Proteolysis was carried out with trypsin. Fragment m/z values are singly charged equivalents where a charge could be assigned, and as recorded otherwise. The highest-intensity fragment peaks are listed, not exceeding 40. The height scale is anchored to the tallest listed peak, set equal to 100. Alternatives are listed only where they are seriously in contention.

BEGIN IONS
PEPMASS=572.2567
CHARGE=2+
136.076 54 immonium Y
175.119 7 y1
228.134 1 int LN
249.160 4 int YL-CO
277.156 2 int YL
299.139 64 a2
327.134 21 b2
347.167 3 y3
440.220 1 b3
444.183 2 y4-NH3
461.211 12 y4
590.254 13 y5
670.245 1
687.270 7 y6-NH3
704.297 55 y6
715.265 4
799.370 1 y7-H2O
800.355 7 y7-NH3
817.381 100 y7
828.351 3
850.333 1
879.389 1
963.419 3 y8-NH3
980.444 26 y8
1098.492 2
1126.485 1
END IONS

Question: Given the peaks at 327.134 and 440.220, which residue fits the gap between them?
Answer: The gap amounts to 113.086; the matching residue is leucine or isoleucine (L/I) at residue mass 113.084.

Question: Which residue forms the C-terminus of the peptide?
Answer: Arginine (R).

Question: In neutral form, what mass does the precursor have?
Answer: 1142.499 Da, where the mass equals 2 times (m/z − 1.00728).

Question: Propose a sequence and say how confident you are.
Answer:
1. YYLNENGDR (confidence 0.99)